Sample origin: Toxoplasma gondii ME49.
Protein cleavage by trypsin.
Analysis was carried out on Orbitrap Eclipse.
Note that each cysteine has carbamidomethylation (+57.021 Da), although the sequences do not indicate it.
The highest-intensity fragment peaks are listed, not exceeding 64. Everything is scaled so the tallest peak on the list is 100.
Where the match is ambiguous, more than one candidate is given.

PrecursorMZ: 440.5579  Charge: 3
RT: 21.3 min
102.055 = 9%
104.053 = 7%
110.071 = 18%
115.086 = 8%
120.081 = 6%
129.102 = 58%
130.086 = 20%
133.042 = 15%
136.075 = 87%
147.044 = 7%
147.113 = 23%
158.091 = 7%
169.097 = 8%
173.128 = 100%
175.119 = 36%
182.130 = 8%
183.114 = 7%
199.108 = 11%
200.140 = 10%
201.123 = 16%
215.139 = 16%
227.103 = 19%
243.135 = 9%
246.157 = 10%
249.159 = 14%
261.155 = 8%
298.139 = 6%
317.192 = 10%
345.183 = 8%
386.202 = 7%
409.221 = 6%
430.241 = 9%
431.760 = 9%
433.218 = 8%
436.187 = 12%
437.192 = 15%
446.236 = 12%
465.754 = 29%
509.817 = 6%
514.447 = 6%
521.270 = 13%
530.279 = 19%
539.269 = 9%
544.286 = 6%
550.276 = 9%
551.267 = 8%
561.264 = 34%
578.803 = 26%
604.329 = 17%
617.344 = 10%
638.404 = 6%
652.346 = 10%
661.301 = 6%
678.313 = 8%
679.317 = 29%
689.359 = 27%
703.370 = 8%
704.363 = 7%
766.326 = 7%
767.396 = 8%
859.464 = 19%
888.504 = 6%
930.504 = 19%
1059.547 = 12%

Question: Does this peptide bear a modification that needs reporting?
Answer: No, nothing to report.

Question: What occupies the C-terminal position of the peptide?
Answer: Arginine (R).

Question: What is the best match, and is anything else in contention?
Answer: YPEAGLKDEAAR
Reliability: 99%
Also possible: none

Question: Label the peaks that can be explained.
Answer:
m/z 175.119: y_1+
m/z 246.157: y_2+
m/z 317.192: y_3+
m/z 446.236: y_4+
m/z 561.264: y_5+
m/z 689.359: y_6+
m/z 345.183: y_6++
m/z 859.464: y_8+
m/z 930.504: y_9+
m/z 465.754: y_9++
m/z 1059.547: y_10+
m/z 530.279: y_10++
m/z 578.803: y_11++
m/z 386.202: y_11+++
m/z 158.091: y_1-NH3+
m/z 521.270: y_10-H2O++
m/z 298.139: internal PEA
m/z 102.055: immonium E
m/z 136.075: immonium Y